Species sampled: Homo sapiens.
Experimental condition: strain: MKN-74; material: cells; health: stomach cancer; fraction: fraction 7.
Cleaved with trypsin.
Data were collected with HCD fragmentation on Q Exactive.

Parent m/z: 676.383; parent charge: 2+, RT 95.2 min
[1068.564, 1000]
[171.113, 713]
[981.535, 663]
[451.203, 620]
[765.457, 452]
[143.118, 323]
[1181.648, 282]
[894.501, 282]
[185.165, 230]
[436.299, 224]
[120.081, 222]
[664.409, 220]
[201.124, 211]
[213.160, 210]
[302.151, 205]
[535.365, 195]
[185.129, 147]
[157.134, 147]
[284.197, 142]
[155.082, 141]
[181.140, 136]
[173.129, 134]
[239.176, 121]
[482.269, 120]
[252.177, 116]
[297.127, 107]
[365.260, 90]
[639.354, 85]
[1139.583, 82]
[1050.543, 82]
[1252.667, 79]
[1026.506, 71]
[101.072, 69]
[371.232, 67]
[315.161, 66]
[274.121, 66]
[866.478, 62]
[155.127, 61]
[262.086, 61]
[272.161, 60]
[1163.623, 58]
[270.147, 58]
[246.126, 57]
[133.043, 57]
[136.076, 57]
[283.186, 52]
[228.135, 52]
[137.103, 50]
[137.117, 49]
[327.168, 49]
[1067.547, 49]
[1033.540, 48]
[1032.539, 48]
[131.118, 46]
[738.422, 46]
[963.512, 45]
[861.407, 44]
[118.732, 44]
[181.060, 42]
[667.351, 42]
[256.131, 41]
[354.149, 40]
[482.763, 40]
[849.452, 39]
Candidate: VALSSETEVALAR[Label:13C(6)] 99%
Calculated monoisotopic mass: 1350.7450 Da
Share of listed intensity explained: 61%
Bond coverage: 11 of 12
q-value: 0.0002
Taxon: Homo sapiens
Neutral mass: 1350.751 Da
Residues whose order the peaks leave open: V1-A2
What each peak is: y10 1068.564, b2 171.113, y9 981.535, y7 765.457, a2 143.118, y11 1181.648, y8 894.501, y4 436.299, y6 664.409, LS internal 201.124, y5 535.365, AL internal 185.129, AL-CO internal 157.134, b3 284.197, y1 181.140, LS-CO internal 173.129, y9-H2O^2 482.269, y2 252.177, y3 365.260, y10-H2O 1050.543, b4 371.232, ALS internal 272.161, y9-H2O 963.512